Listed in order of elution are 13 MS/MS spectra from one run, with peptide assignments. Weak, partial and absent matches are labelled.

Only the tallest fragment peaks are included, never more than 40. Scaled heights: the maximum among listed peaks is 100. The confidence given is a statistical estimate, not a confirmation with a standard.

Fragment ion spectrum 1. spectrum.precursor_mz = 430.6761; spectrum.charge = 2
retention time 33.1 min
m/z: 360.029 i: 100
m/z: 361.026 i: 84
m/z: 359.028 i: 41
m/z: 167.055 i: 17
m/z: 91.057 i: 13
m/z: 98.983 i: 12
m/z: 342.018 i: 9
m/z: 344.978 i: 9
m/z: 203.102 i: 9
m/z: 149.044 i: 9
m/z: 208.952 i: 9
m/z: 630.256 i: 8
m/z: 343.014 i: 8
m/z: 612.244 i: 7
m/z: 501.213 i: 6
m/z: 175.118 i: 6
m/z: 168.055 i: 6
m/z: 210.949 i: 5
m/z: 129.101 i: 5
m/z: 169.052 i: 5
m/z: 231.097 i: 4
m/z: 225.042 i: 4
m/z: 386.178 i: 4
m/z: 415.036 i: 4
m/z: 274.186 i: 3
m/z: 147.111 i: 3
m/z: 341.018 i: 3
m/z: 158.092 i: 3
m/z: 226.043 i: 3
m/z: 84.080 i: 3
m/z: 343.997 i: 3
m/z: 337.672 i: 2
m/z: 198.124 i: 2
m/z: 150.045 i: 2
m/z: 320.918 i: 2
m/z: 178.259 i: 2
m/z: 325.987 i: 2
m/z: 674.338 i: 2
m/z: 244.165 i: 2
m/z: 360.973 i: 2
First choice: no peptide assigned

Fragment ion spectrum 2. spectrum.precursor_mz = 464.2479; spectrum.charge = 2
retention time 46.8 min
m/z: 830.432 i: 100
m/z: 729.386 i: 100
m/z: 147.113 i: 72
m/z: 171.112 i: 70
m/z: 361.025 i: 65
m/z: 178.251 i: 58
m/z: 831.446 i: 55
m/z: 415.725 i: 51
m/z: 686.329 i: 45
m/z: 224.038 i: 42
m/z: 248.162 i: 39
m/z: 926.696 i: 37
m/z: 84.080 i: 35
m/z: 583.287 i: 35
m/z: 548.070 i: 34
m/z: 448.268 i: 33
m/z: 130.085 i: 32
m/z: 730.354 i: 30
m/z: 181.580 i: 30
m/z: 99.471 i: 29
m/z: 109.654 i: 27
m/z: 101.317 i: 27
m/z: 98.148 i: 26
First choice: unassigned

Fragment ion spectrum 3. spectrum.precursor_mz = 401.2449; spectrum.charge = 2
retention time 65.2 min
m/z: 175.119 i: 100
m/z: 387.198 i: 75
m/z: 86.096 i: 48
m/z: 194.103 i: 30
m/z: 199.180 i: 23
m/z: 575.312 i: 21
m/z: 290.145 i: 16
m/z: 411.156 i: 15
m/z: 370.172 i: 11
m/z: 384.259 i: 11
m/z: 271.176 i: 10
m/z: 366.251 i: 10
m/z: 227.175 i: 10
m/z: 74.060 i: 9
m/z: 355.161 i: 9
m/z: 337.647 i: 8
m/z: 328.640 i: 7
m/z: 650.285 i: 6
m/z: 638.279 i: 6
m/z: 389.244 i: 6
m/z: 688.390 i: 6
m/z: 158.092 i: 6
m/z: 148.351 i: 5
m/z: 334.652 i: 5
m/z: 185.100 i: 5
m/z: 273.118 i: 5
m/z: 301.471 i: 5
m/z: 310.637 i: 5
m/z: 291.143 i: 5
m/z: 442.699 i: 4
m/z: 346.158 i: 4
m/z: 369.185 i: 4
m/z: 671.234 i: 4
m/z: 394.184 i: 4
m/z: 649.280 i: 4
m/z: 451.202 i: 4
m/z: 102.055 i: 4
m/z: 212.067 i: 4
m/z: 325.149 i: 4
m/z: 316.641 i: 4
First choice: IIADTLR
Match confidence: 50%
Peak identities:
74.06 T immonium
86.10 L/I immonium
158.09 y1-NH3
175.12 y1
199.18 a2
227.18 b2
271.18 y2-NH3
389.24 y3
575.31 y5
688.39 y6

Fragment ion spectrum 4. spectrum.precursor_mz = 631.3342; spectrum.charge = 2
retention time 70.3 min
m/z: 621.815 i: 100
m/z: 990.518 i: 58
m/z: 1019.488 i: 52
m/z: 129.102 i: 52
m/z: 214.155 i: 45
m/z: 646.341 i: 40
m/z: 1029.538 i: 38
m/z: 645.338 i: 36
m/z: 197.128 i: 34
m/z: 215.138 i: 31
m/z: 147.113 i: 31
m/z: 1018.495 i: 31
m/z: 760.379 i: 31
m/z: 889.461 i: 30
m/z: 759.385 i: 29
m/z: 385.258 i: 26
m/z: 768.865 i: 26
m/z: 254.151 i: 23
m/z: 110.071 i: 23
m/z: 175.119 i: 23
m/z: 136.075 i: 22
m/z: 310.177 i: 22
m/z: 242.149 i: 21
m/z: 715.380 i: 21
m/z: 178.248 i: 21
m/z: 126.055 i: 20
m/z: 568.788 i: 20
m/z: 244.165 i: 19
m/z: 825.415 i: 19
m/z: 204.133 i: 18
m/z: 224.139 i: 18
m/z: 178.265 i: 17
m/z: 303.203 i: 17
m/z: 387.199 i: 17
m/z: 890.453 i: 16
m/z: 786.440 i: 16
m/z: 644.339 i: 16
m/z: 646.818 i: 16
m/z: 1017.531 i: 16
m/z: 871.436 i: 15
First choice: GTITDTELQVGK
Match confidence: 85%
Modifications: none | Mass error: -1.8 ppm | Order taken from the database: G1-I3, D5-Q9
Peak identities:
129.10 y1-H2O
147.11 y1
204.13 y2
244.17 a3
254.15 b3-H2O
303.20 y3
871.44 y8-H2O
889.46 y8
990.52 y9

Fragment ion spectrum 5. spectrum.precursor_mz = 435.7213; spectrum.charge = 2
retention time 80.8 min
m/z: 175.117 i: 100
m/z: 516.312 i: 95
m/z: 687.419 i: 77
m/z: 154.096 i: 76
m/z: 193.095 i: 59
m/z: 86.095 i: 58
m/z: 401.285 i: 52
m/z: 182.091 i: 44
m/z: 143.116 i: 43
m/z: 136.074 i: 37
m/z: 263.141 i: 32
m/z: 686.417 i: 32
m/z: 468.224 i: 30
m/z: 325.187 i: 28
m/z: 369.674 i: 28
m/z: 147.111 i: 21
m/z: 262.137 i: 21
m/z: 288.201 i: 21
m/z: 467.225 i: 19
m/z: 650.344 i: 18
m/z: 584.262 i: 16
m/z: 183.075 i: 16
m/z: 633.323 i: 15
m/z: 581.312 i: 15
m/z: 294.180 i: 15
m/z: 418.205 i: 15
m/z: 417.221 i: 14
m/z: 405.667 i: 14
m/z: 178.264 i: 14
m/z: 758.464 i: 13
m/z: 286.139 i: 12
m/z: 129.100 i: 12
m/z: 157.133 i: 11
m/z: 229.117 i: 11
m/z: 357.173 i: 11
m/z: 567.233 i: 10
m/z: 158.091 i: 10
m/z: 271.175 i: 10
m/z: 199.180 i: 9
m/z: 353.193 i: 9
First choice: GYQDIFK
Match confidence: 50%
Peak identities:
86.10 L/I immonium
136.07 Y immonium
147.11 y1
193.10 a2
294.18 y2
633.32 y5-NH3
650.34 y5

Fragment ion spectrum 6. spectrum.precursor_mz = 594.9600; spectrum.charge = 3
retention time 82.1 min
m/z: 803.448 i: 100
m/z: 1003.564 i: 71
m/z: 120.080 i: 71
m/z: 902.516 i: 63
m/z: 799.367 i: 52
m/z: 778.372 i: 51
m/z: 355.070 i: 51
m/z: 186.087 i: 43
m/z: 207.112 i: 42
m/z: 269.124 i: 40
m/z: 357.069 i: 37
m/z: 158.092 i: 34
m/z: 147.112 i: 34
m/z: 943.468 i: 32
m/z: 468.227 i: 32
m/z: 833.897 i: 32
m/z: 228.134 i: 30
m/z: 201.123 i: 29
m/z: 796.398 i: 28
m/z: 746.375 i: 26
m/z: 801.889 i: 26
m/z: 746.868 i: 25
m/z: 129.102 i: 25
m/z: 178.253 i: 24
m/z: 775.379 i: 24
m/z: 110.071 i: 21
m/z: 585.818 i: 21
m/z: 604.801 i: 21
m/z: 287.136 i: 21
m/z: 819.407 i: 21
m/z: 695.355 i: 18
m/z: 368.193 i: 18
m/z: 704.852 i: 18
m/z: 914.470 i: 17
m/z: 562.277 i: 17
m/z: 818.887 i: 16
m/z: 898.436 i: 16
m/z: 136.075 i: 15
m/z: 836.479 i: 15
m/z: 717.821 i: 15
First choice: VQM[+15.9949]SIHQFTNIC[+71.0371]FK
Match confidence: 90%
Peak identities:
110.07 H immonium
120.08 F immonium
129.10 y1-H2O
147.11 y1
228.13 b2
468.23 y3
604.80 y9^2+
695.36 y5
704.85 y11^2+
746.38 y12-CH4SO^2+
778.37 y12^2+
796.40 y6
818.89 b13^2+
833.90 y13-NH3^2+
943.47 y7

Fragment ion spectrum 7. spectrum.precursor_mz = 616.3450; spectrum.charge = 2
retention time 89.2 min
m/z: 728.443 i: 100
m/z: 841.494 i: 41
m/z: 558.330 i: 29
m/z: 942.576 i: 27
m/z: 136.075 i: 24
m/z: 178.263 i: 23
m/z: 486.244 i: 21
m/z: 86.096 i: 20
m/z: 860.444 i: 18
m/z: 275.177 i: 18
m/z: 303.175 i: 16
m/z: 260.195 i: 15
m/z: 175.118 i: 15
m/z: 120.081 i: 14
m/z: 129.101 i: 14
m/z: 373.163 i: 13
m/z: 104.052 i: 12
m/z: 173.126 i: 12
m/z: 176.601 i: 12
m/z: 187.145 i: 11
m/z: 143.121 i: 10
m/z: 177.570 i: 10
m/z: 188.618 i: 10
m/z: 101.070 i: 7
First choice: GTMTLIGGVVAGR
Match confidence: 90%
Modifications: none | Mass error: +0.0 ppm | Order taken from the database: G1-M3, T4-L5, I6-G7, G8-V10, A11-G12
Peak identities:
86.10 L/I immonium
104.05 M immonium
175.12 y1
303.18 y3
486.24 b5-H2O
558.33 y6
728.44 y8
942.58 y10

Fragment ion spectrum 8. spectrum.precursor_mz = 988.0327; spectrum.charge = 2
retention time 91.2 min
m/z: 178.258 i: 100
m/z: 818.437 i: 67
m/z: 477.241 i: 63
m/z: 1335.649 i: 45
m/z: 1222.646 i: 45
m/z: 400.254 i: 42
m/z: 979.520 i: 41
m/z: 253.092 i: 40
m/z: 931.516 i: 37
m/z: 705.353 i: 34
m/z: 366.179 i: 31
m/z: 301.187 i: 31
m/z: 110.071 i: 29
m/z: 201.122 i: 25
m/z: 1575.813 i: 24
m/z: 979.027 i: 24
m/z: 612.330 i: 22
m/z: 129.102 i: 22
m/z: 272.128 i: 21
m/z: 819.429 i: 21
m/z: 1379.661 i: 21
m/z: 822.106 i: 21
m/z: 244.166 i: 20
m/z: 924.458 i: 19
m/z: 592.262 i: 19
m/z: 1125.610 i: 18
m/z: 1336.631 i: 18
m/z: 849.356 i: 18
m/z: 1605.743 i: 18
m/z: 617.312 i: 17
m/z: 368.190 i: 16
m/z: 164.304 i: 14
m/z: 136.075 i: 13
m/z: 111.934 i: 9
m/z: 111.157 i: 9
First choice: KPLSTIC[+71.0371]FEGTIVDVGPK
Match confidence: 60%
Peak identities:
129.10 y1-H2O
244.17 y2
301.19 y3
400.25 y4
979.03 precursor-H2O^2+
979.52 precursor-NH3^2+
1335.65 y12
1575.81 b14

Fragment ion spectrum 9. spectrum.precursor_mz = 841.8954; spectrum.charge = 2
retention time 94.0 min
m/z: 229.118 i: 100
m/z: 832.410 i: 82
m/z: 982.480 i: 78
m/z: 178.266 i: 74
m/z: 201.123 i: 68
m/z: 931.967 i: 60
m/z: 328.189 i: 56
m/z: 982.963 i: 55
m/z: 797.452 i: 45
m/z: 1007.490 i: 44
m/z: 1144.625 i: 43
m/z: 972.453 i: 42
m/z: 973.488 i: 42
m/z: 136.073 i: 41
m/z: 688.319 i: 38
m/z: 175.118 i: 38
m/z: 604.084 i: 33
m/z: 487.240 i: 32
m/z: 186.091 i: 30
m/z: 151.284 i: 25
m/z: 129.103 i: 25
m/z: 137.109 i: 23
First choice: none found

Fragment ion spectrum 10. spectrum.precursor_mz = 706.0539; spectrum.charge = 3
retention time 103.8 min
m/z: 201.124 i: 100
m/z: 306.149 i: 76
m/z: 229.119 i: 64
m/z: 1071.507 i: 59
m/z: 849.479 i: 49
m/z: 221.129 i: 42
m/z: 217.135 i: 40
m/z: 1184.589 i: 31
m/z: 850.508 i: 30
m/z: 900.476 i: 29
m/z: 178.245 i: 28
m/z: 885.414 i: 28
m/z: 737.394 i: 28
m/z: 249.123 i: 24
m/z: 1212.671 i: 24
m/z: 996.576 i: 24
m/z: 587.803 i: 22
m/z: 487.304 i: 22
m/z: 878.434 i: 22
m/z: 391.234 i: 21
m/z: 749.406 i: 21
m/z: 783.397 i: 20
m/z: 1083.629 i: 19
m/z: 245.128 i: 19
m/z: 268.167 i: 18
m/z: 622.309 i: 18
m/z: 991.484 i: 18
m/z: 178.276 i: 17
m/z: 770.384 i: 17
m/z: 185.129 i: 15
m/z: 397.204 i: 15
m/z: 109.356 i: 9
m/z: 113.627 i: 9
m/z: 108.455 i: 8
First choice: TFGLPAVAFESPGELLPSKR
Match confidence: 90%
Modifications: none | Mass error: +1.6 ppm | Order taken from the database: T1-F2, P5-F9, P12-L16, P17-R20
Peak identities:
221.13 a2
249.12 b2
268.17 int. GLP
306.15 b3
487.30 y4
849.48 y16^2+
996.58 y9
1083.63 y10
1212.67 y11

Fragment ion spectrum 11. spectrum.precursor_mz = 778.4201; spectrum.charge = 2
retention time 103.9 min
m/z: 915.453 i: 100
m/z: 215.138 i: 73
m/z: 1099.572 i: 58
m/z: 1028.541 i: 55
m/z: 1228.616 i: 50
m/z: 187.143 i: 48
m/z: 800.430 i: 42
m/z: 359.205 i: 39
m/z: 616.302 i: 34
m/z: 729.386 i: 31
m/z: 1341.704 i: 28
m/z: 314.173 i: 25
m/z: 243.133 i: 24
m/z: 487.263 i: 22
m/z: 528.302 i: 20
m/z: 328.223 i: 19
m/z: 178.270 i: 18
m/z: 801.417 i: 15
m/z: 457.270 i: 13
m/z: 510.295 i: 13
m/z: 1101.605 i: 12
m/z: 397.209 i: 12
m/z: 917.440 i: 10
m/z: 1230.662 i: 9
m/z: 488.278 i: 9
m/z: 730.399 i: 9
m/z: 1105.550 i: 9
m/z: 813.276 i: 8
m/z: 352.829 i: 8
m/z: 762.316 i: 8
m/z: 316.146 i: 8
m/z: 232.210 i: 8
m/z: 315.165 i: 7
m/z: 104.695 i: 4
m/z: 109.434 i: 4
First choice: TLLEAIDAIEQPSR
Match confidence: 90%
Modifications: none | Mass error: +0.2 ppm | Order taken from the database: T1-L2, P12-R14
Peak identities:
187.14 a2
215.14 b2
243.13 int. LE
314.17 int. LEA
328.22 b3
359.21 y3
457.27 b4
487.26 y4
510.30 b5-H2O
528.30 b5
616.30 y5
729.39 y6
800.43 y7
915.45 y8
1028.54 y9
1099.57 y10
1228.62 y11
1341.70 y12

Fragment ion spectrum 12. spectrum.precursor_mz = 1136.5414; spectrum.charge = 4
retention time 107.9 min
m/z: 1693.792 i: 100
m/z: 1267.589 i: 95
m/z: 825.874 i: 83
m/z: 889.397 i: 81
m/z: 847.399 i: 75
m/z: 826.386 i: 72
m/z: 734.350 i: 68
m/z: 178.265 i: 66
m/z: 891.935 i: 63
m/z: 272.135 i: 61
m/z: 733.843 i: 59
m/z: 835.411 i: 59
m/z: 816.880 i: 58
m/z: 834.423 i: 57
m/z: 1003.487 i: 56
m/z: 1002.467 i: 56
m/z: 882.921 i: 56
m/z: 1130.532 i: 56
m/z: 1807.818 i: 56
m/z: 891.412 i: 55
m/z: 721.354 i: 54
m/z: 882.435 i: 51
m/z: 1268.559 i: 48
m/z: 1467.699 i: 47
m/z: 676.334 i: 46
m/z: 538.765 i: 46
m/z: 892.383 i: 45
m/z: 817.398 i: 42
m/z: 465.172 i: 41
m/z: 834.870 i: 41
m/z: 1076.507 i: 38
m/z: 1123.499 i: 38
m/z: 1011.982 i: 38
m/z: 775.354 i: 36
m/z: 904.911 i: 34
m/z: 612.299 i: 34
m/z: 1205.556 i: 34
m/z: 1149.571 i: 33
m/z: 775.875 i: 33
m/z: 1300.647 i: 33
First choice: RDPQSHLNQFQDTTIYWDYLTLNPESIHQITYMFGDR
Match confidence: 90%
Modifications: none | Mass error: +0.6 ppm | Order taken from the database: R1-D2, P3-L7, N8-Q9, T13-D18, Y19-L22, P24-E25, S26-I27, T31-R37
Peak identities:
272.14 b2
538.77 b9^2+
612.30 b10^2+
676.33 b11^2+
733.84 b12^2+
734.35 y12^2+
775.35 b13-H2O^2+
817.40 b7-NH3
825.87 b14-H2O^2+
826.39 b14-NH3^2+
834.42 b7
847.40 y14^2+
882.44 b15-H2O^2+
882.92 b15-NH3^2+
889.40 y7
1002.47 y8
1076.51 b9
1123.50 b18^2+
1130.53 y9
1149.57 y19^2+
1267.59 y10
1467.70 y12
1693.79 y14
1807.82 y15

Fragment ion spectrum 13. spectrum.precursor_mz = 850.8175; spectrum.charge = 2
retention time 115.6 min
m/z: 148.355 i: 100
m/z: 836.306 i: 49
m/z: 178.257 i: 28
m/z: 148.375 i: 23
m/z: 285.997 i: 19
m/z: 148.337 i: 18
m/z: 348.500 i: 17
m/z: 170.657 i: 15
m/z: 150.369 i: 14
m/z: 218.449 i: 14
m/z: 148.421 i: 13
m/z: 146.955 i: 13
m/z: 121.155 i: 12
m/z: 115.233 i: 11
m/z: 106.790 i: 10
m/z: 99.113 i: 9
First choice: not identified

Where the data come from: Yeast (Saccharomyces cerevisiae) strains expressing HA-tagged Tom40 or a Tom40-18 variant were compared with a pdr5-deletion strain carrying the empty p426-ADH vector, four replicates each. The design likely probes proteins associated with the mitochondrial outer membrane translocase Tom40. Sample conditions: organism: Saccharomyces cerevisiae. The digestion used trypsin. Ions fragmented via HCD.